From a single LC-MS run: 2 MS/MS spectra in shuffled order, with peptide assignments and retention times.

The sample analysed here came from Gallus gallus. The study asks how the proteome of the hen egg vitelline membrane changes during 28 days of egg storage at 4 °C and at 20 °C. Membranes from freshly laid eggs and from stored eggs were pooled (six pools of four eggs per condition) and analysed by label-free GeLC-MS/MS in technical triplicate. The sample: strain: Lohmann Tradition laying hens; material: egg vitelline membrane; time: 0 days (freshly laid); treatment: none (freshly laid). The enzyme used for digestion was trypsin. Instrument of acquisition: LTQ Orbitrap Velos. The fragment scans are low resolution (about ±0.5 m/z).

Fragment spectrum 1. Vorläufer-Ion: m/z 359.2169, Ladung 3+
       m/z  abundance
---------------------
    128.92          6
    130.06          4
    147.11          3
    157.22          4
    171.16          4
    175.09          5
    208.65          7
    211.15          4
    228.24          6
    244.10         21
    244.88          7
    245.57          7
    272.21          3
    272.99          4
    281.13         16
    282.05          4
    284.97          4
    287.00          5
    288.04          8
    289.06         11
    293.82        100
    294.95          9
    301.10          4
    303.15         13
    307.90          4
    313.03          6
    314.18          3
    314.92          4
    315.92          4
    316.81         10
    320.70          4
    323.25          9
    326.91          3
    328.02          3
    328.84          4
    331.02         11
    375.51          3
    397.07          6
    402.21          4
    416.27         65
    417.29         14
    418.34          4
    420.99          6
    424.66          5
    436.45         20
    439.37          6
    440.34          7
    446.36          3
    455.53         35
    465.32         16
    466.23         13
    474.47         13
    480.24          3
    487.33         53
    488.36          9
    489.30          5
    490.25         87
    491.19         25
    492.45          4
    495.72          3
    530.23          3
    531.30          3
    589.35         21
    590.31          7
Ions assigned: {"147.11": "y1", "211.15": "b2-NH3", "228.24": "b2", "244.10": "y4^2", "293.82": "y5^2", "303.15": "y2", "331.02": "b6^2", "416.27": "y3", "417.29": "y3 iso1", "465.32": "b8^2", "487.33": "y4", "488.36": "y4 iso1", "490.25": "b4", "491.19": "b4 iso1", "589.35": "b5", "590.31": "b5 iso1"}
Best candidate: ARFDVALRK (confidence 0.99)
RT (min): 21.9

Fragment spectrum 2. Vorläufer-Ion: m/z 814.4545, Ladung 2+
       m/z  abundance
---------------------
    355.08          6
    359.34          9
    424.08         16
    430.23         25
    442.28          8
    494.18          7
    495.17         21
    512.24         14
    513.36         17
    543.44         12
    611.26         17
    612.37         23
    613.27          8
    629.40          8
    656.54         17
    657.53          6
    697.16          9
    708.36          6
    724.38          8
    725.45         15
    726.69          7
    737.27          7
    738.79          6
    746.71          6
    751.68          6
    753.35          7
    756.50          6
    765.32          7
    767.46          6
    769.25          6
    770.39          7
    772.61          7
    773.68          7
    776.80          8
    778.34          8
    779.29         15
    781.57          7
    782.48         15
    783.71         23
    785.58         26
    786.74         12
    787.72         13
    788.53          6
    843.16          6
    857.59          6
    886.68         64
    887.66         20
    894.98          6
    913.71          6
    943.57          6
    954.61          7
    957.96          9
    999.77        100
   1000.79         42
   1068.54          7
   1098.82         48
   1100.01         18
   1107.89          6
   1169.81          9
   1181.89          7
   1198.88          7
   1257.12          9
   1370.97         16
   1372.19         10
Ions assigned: {"355.08": "b3-NH3", "359.34": "y3", "430.23": "y4", "442.28": "b4-NH3", "512.24": "b5-H2O", "513.36": "b5-NH3", "543.44": "y5", "611.26": "b6-H2O", "612.37": "b6-NH3", "613.27": "b6-NH3 iso1", "629.40": "b6", "656.54": "y6", "657.53": "y6 iso1", "724.38": "b7-H2O", "725.45": "b7-NH3", "785.58": "y7", "786.74": "y7 iso1", "886.68": "y8", "887.66": "y8 iso1", "954.61": "b9-H2O", "999.77": "y9", "1000.79": "y9 iso1", "1068.54": "b10-NH3", "1098.82": "y10", "1100.01": "y10 iso1", "1169.81": "y11", "1370.97": "y13"}
Best candidate: QENSAVITELLAALR (confidence 0.99)
RT (min): 117.2